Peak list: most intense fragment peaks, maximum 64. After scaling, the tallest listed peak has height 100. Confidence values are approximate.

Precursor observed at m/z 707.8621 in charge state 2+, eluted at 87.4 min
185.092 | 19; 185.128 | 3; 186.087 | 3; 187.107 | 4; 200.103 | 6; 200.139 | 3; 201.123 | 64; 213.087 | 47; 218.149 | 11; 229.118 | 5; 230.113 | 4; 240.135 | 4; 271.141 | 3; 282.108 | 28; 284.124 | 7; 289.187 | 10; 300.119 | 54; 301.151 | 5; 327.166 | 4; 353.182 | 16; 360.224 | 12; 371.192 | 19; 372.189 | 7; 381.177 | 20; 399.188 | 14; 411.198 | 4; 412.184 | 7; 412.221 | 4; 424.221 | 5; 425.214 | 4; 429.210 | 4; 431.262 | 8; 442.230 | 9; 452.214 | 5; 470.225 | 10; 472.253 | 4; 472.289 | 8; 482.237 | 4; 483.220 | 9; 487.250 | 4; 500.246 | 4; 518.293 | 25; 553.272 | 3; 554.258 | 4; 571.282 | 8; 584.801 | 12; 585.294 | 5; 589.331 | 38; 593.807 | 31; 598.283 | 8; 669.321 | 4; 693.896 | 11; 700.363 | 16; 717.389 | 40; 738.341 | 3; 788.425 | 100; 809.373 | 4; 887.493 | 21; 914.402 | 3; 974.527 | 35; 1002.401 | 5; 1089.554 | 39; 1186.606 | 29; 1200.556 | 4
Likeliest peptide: DIPDSVAQASAAAAK, firm, 99%
Monoisotopic mass: 1413.7100 Da
Precursor mass error: -0.2 ppm
Measured neutral mass: 1413.710 Da
Explained peaks: 788.425 [y9] | 201.123 [a2] | 300.119 [internal PDS] | 213.087 [internal PD] | 717.389 [y8] | 1089.554 [y12] | 589.331 [y7] | 974.527 [y11] | 593.807 [y13(2+)] | 1186.606 [y13] | 282.108 [internal PDS-H2O] | 518.293 [y6] | 887.493 [y10] | 185.092 [internal PD-CO] | 700.363 [y8-NH3] | 399.188 [internal PDSV] | 360.224 [y4] | 584.801 [y13-H2O(2+)] | 218.149 [y2] | 470.225 [internal PDSVA] | 289.187 [y3] | 431.262 [y5] | 598.283 [internal PDSVAQ] | 200.103 [internal AQ] | 301.151 [internal ASAA] | 229.118 [b2] | 585.294 [y13-NH3(2+)] | 809.373 [b8-NH3] | 187.107 [internal SV] | 230.113 [internal ASA] | 200.139 [y2-H2O] | 271.141 [internal AQA]

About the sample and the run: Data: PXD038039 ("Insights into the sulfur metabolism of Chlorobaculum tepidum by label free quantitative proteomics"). The sample was prepared from Chlorobaculum tepidum TLS. Sample conditions: material: whole cell lysate; time: 40 hours post incubation. Proteolytic enzyme: trypsin. Frag. method: HCD.